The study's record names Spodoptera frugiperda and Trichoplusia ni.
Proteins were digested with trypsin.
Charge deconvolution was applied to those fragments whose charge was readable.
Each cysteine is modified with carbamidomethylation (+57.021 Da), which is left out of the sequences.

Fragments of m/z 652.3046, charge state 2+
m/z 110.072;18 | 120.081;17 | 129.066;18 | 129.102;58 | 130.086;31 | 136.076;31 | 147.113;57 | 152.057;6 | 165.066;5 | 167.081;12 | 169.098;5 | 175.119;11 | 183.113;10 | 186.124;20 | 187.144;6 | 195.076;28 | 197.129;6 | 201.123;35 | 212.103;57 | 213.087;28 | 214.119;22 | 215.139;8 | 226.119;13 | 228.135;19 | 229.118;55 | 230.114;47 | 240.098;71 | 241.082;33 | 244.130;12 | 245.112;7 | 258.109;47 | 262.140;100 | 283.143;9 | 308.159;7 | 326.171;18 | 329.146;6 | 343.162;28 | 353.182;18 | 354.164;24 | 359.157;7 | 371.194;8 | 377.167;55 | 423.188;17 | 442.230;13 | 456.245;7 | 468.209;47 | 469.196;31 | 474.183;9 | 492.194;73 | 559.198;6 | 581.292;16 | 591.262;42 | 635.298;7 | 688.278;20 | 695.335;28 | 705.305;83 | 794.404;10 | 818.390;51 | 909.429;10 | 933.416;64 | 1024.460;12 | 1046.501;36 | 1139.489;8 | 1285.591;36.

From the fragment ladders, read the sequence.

Neutral precursor mass: 1302.595 Da, from m/z 652.3046 at charge 2+.

y series read C-terminus first; origin at water plus a proton (19.018):
y1 147.113: +128.095 = K
y2 262.140: +115.027 = D
y3 377.167: +115.027 = D
y4 492.194: +115.027 = D
y5 591.262: +99.068 = V
y6 705.305: +114.043 = N
y7 818.390: +113.085 = L/I
y8 933.416: +115.026 = D
y9 1046.501: +113.085 = L/I
Delta (MH+ - last y): 257.10 = perhaps A + W, or C(+57.02) + P, or E + Q (order unknown)

In the b series, reading runs from the N-terminus and begins at a proton (1.007):
b2 258.109: +257.102 = perhaps A + W, or C(+57.02) + P, or E + Q (order unknown)
b3 371.194: +113.085 = L/I

Together the steps give [257.102 Da]LDLNVDDDK, with each open stretch written as its mass. Any L could be I.

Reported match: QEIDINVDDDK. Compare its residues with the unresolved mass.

257.102 Da is QE, whose residues add up to 257.101.
Peptide mass: 1302.594 Da (calculated).

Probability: 99%
Fragment matches:
129.102: y1-H2O
130.086: y1-NH3
147.113: y1
186.124: int. NV-CO
201.123: int. ID-CO
214.119: int. NV
228.135: int. IN
229.118: int. ID
230.114: a2
240.098: b2-H2O
241.082: b2-NH3
244.130: y2-H2O
245.112: y2-NH3
258.109: b2
262.140: y2
329.146: int. NVD
343.162: int. DIN
353.182: b3-H2O
354.164: b3-NH3
359.157: y3-H2O
371.194: b3
377.167: y3
442.230: int. DINV
456.245: int. IDIN
468.209: b4-H2O
469.196: b4-NH3
474.183: y4-H2O
492.194: y4
581.292: b5-H2O
591.262: y5
688.278: y6-NH3
695.335: b6-H2O
705.305: y6
794.404: b7-H2O
818.390: y7
909.429: b8-H2O
933.416: y8
1024.460: b9-H2O
1046.501: y9
1139.489: b10-H2O